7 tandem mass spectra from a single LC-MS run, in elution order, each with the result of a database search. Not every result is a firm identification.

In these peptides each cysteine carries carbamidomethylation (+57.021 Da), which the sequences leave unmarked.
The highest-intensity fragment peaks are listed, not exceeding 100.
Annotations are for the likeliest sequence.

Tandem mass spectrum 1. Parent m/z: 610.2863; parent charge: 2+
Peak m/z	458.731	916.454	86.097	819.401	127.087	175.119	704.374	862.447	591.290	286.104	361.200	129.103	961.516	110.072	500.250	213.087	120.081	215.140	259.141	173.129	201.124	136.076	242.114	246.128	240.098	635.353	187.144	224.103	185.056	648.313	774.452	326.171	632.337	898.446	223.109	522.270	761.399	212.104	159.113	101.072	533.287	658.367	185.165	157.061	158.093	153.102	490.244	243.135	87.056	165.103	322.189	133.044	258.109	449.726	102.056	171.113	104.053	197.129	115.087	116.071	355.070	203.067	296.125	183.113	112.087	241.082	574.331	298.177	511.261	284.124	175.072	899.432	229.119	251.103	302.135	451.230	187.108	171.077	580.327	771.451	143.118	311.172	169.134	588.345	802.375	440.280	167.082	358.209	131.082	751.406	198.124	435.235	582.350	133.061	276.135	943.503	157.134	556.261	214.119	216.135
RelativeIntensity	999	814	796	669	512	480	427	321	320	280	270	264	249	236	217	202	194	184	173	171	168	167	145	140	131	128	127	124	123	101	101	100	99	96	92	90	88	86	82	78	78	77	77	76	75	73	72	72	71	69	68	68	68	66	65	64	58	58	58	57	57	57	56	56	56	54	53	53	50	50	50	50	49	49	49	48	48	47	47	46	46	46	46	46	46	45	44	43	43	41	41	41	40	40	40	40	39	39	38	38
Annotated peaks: 175.119 = y1 | 361.200 = y2 | 490.244 = y3 | 591.290 = y4 | 704.374 = y5 | 819.401 = y6 | 916.454 = y7 | 458.731 = y7 2+ | 203.067 = b2 | 158.093 = y1-NH3 | 802.375 = y6-NH3 | 898.446 = y7-H2O | 899.432 = y7-NH3 | 449.726 = y7-H2O 2+ | 500.250 = y8-H2O 2+ | 185.056 = b2-H2O | 286.104 = b3-H2O | 175.072 = a2 | 187.144 = int LT-CO | 197.129 = int LT-H2O | 201.124 = int DL-CO | 213.087 = int PD | 215.140 = int LT | 229.119 = int DL | 326.171 = int PDL | 556.261 = int PDLTE | 86.097 = Imm-L/I | 102.056 = Imm-E | 112.087 = Imm-R-NH3
Plausible peptides:
#1 DSTPDLTEWR - confident, 99%
Modifications: none; Error: +5.2 ppm; Explained intensity: 52%

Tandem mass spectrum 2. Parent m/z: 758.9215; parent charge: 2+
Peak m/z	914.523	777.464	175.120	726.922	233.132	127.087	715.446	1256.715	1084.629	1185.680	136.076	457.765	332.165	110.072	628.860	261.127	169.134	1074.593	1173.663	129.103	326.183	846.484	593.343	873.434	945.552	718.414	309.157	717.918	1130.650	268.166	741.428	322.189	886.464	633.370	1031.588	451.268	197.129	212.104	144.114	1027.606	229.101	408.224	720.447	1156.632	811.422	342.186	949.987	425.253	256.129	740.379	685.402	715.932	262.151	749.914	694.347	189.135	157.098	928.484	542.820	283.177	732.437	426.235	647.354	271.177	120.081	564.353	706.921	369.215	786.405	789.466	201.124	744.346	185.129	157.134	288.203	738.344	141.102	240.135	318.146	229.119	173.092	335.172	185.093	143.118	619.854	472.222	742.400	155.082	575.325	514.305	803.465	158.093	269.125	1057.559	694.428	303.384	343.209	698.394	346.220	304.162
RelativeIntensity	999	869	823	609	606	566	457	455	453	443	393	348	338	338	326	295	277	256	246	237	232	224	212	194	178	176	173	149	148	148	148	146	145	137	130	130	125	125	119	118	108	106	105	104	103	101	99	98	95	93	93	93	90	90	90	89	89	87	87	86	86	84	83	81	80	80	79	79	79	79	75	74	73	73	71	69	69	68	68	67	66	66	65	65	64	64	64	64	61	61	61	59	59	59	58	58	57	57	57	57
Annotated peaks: 175.120 = y1 | 288.203 = y2 | 451.268 = y3 | 564.353 = y4 | 720.447 = y6 | 777.464 = y7 | 914.523 = y8 | 457.765 = y8 2+ | 1027.606 = y9 | 514.305 = y9 2+ | 1084.629 = y10 | 542.820 = y10 2+ | 1185.680 = y11 | 593.343 = y11 2+ | 1256.715 = y12 | 628.860 = y12 2+ | 685.402 = y13 2+ | 261.127 = b2 | 332.165 = b3 | 740.379 = b7 | 158.093 = y1-NH3 | 271.177 = y2-NH3 | 619.854 = y12-H2O 2+ | 197.129 = b2-CH4SO | 268.166 = b3-CH4SO | 369.215 = b4-CH4SO | 426.235 = b5-CH4SO | 472.222 = b5-H2O | 233.132 = a2 | 726.922 = precursor-CH4SO 2+ | 749.914 = precursor-H2O 2+ | 129.103 = int GV-CO | 155.082 = int AT-H2O | 157.098 = int GV | 157.134 = int IA-CO | 173.092 = int AT | 185.129 = int IA | 110.072 = Imm-H | 136.076 = Imm-Y
Plausible peptides:
#1 M[+15.9949]IATGIHGGVIYIR - confident, 99%
Modifications: oxidation on M1; Error: +3.5 ppm; Explained intensity: 57%

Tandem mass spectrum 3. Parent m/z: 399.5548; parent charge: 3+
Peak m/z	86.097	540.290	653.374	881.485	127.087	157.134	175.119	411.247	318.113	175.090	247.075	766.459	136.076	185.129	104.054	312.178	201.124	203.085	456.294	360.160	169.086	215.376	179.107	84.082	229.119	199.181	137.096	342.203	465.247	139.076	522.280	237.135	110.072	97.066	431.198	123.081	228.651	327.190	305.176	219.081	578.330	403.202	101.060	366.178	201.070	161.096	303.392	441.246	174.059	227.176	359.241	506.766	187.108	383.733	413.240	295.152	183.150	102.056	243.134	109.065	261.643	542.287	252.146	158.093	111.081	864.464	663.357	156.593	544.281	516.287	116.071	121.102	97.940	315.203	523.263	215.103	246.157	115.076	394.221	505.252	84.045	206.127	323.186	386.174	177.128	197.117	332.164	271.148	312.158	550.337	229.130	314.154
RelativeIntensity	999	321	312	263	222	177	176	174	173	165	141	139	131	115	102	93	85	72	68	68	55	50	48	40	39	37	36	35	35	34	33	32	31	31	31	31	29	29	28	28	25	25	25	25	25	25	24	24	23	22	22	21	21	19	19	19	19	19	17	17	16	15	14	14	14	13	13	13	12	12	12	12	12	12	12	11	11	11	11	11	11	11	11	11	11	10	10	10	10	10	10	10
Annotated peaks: 175.119 = y1 | 312.178 = y2 | 156.593 = y2 2+ | 411.247 = y3 | 206.127 = y3 2+ | 540.290 = y4 | 653.374 = y5 | 327.190 = y5 2+ | 766.459 = y6 | 383.733 = y6 2+ | 881.485 = y7 | 441.246 = y7 2+ | 506.766 = y8 2+ | 542.287 = y9 2+ | 185.129 = b2 | 431.198 = b4 | 544.281 = b5 | 158.093 = y1-NH3 | 295.152 = y2-NH3 | 394.221 = y3-NH3 | 522.280 = y4-H2O | 523.263 = y4-NH3 | 261.643 = y4-H2O 2+ | 864.464 = y7-NH3 | 157.134 = a2 | 403.202 = a4 | 516.287 = a5 | 175.090 = int AM-CO | 199.181 = int LL-CO | 201.124 = int DL-CO | 203.085 = int AM | 219.081 = int MD-CO | 227.176 = int LL | 229.119 = int DL | 237.135 = int VH | 243.134 = int LE | 247.075 = int MD | 318.113 = int AMD | 342.203 = int DLL | 360.160 = int MDL | 366.178 = int EVH | 84.045 = Imm-E-H2O | 86.097 = Imm-L/I | 102.056 = Imm-E | 104.054 = Imm-M | 110.072 = Imm-H
Plausible peptides:
#1 IAMDLLEVHR - confident, 99%
Modifications: none; Error: +3.5 ppm; Explained intensity: 76%

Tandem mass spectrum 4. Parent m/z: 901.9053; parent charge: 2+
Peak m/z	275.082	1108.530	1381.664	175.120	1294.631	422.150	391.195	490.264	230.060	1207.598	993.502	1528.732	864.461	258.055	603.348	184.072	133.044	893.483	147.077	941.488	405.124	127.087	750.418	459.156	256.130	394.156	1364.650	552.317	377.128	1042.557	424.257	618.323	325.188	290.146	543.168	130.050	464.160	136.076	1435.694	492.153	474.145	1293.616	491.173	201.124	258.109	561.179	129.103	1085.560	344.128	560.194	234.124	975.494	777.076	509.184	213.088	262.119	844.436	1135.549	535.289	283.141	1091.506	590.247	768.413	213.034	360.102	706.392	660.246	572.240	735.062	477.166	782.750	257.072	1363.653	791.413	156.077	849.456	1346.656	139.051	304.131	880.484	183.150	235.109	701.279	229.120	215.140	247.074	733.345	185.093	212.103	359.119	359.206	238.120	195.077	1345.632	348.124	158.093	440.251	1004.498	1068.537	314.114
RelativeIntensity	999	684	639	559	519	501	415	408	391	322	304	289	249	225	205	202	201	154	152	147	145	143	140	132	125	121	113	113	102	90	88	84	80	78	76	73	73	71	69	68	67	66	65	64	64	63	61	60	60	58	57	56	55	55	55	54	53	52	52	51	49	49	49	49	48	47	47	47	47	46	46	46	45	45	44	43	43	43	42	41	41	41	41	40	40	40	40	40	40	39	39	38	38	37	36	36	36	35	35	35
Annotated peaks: 175.120 = y1 | 290.146 = y2 | 391.195 = y3 | 490.264 = y4 | 603.348 = y5 | 750.418 = y6 | 864.461 = y7 | 993.502 = y8 | 1108.530 = y9 | 1207.598 = y10 | 1294.631 = y11 | 1381.664 = y12 | 1528.732 = y13 | 275.082 = b2 | 422.150 = b3 | 509.184 = b4 | 158.093 = y1-NH3 | 975.494 = y8-H2O | 1091.506 = y9-NH3 | 1363.653 = y12-H2O | 257.072 = b2-H2O | 258.055 = b2-NH3 | 405.124 = b3-NH3 | 491.173 = b4-H2O | 492.153 = b4-NH3 | 133.044 = a1 | 394.156 = a3 | 201.124 = int VT | 234.124 = int NF-CO | 235.109 = int FS | 262.119 = int NF | 359.119 = int DEN
Plausible peptides:
#1 CNFSSVDENFIVTDR - confident, 99%
Modifications: only the fixed ones; Error: +1.1 ppm; Explained intensity: 62%

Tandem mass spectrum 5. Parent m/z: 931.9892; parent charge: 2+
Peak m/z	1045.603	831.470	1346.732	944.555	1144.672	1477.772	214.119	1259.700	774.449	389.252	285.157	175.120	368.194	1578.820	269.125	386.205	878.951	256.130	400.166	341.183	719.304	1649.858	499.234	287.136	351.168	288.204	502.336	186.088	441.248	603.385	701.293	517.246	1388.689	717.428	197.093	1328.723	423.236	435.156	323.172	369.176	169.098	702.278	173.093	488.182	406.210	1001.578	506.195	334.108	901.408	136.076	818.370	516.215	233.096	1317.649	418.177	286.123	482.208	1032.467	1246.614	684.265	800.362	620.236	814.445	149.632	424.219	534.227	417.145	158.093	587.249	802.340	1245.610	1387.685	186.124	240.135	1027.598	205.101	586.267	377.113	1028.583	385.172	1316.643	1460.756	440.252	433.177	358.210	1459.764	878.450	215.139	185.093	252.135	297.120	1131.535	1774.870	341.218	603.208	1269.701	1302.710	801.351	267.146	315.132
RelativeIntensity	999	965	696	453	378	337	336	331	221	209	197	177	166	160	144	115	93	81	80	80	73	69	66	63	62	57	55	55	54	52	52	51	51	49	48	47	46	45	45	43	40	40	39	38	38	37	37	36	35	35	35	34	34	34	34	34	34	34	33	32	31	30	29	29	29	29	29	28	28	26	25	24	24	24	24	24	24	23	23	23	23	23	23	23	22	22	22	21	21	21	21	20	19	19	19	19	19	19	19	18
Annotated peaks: 175.120 = y1 | 288.204 = y2 | 389.252 = y3 | 502.336 = y4 | 603.385 = y5 | 717.428 = y6 | 774.449 = y7 | 831.470 = y8 | 944.555 = y9 | 1045.603 = y10 | 1144.672 = y11 | 1259.700 = y12 | 1346.732 = y13 | 1477.772 = y14 | 1578.820 = y15 | 1649.858 = y16 | 214.119 = b2 | 285.157 = b3 | 386.205 = b4 | 517.246 = b5 | 719.304 = b7 | 818.370 = b8 | 158.093 = y1-NH3 | 814.445 = y8-NH3 | 1027.598 = y10-H2O | 1028.583 = y10-NH3 | 1328.723 = y13-H2O | 1459.764 = y14-H2O | 1460.756 = y14-NH3 | 197.093 = b2-NH3 | 267.146 = b3-H2O | 368.194 = b4-H2O | 369.176 = b4-NH3 | 499.234 = b5-H2O | 586.267 = b6-H2O | 587.249 = b6-NH3 | 701.293 = b7-H2O | 702.278 = b7-NH3 | 800.362 = b8-H2O | 801.351 = b8-NH3 | 901.408 = b9-H2O | 186.124 = a2 | 358.210 = a4 | 173.093 = int AT | 186.088 = int NA | 205.101 = int TM-CO | 215.139 = int TL | 233.096 = int TM | 269.125 = int NAT-H2O | 287.136 = int NAT | 334.108 = int MSD | 418.177 = int NATM | 433.177 = int MSDV | 435.156 = int TMSD
Plausible peptides:
#1 VNATMSDVTLGGNTITIR - confident, 99%
Modifications: none; Error: +3.8 ppm; Explained intensity: 82%

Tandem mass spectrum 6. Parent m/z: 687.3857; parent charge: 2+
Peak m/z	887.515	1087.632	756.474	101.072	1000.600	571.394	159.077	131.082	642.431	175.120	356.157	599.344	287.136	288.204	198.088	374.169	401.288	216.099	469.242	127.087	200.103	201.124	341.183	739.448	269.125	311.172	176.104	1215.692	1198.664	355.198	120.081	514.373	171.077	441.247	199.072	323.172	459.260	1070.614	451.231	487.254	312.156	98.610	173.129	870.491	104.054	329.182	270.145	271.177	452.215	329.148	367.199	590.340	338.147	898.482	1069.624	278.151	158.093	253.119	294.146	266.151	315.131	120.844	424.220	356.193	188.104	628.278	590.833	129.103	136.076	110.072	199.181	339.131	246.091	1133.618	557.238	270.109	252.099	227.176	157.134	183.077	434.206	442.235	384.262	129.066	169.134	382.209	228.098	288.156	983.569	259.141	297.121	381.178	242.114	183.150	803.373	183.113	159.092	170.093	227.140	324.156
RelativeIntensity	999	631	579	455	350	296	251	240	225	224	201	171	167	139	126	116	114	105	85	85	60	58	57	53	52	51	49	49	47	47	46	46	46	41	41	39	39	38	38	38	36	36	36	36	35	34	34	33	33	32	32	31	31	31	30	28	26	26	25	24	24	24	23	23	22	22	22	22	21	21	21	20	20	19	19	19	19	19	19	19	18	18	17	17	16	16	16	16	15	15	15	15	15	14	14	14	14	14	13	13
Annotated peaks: 175.120 = y1 | 288.204 = y2 | 401.288 = y3 | 514.373 = y4 | 571.394 = y5 | 642.431 = y6 | 756.474 = y7 | 887.515 = y8 | 1000.600 = y9 | 1087.632 = y10 | 1215.692 = y11 | 159.077 = b2 | 287.136 = b3 | 374.169 = b4 | 487.254 = b5 | 803.373 = b8 | 158.093 = y1-NH3 | 271.177 = y2-NH3 | 384.262 = y3-NH3 | 739.448 = y7-NH3 | 870.491 = y8-NH3 | 983.569 = y9-NH3 | 1069.624 = y10-H2O | 1070.614 = y10-NH3 | 1198.664 = y11-NH3 | 599.344 = y11-H2O 2+ | 269.125 = b3-H2O | 270.109 = b3-NH3 | 356.157 = b4-H2O | 469.242 = b5-H2O | 131.082 = a2 | 259.141 = a3 | 459.260 = a5 | 129.066 = int AG | 173.129 = int SL-CO | 183.113 = int SL-H2O | 188.104 = int QS-CO | 198.088 = int QS-H2O | 199.181 = int LI-CO | 200.103 = int AQ | 201.124 = int SL | 216.099 = int QS | 227.176 = int LI | 246.091 = int MN | 311.172 = int QSL-H2O | 329.182 = int QSL | 356.193 = int NAGL | 101.072 = Imm-Q | 104.054 = Imm-M
Plausible peptides:
#1 SAQSLMNAGLILR - possible, 50%
#2 SAQSLMNAGIIIR - possible, 50%

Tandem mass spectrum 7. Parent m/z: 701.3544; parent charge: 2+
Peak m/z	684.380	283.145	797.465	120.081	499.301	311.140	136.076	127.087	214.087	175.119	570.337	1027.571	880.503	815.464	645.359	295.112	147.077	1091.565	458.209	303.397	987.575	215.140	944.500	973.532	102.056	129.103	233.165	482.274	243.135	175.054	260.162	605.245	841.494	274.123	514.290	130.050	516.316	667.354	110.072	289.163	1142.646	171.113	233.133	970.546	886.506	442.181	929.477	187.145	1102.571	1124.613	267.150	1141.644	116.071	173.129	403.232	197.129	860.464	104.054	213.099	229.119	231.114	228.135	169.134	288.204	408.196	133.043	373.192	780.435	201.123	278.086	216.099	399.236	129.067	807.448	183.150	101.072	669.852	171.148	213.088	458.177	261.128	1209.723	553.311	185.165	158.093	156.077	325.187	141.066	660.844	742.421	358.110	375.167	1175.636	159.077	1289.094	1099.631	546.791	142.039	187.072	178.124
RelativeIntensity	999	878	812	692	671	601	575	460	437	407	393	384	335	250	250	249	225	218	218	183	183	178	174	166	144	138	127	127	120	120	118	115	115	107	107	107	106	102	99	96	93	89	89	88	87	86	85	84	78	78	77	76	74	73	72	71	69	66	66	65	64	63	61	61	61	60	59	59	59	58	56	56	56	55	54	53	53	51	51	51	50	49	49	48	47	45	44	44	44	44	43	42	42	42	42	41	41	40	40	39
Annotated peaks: 175.119 = y1 | 289.163 = y2 | 499.301 = y4 | 570.337 = y5 | 684.380 = y6 | 797.465 = y7 | 399.236 = y7 2+ | 944.500 = y8 | 1091.565 = y9 | 311.140 = b2 | 458.209 = b3 | 605.245 = b4 | 158.093 = y1-NH3 | 482.274 = y4-NH3 | 553.311 = y5-NH3 | 667.354 = y6-NH3 | 780.435 = y7-NH3 | 880.503 = y8-CH4SO | 1027.571 = y9-CH4SO | 283.145 = a2 | 228.135 = int IN | 233.133 = int M[+15.9949]I-CO | 261.128 = int M[+15.9949]I | 295.112 = int FM[+15.9949] | 325.187 = int PLN | 408.196 = int FM[+15.9949]I | 442.181 = int FFM[+15.9949] | 104.054 = Imm-M | 120.081 = Imm-F | 136.076 = Imm-Y
Plausible peptides:
#1 YFFM[+15.9949]INAPLNR - confident, 99%
Modifications: oxidation on M4; Error: +2.2 ppm; Explained intensity: 57%

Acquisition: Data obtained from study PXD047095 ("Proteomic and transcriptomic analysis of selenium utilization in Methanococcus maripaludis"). The material is from Methanococcus maripaludis. The study asks which genes and proteins of the methanogenic archaeon Methanococcus maripaludis respond to selenium supply. Five replicate cultures grown with selenite (culture 0) were serially passaged eight times in selenium-free medium (cultures 1 to 8), and the proteome and transcriptome of selenium-adequate and selenium-depleted cells were compared. Selenium sources and putative transporter mutants were further tested with a reporter strain. The sample: strain: JJ (DSM 2067); genome: CP026606; material: cells; medium: McSe medium. Digestion was done with trypsin. Instrument = Q Exactive; fragmentation = HCD.